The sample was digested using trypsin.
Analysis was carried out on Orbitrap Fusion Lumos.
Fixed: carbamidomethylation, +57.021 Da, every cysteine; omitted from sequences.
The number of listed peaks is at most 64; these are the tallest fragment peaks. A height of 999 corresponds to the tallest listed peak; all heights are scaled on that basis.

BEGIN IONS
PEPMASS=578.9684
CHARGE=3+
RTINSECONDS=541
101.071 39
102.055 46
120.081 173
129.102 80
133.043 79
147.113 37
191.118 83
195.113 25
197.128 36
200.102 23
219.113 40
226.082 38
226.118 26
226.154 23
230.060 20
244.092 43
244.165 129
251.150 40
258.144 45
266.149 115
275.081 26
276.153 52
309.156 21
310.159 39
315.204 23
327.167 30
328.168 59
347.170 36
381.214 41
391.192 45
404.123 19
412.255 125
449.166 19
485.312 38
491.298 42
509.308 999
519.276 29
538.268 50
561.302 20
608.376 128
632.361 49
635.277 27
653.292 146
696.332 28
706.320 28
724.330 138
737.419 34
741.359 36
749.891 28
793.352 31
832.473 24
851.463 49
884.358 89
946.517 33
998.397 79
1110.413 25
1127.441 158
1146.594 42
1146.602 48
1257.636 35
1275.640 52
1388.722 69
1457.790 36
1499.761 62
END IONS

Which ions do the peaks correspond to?
101.071: immonium Q, 102.055: immonium E, 120.081: immonium F, 129.102: y1-H2O+, 147.113: y1+, 191.118: a2+, 219.113: b2+, 258.144: y2-H2O+, 276.153: y2+, 347.170: b3+, 519.276: y4+, 632.361: y5+, 749.891: y13-H2O++, 832.473: y7+, 946.517: y8+, 1146.602: y10+, 1257.636: y11-H2O+, 1275.640: y11+, 1388.722: y12+, 1499.761: y13-NH3+

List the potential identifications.
1. FAQLEAENSILKDEK: confident

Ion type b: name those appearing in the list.
b2 and b3.

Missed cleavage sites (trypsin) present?
It contains 1, located after K12.

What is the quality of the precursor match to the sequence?
The m/z should be 578.9685 in theory, so the error is -0.1 ppm.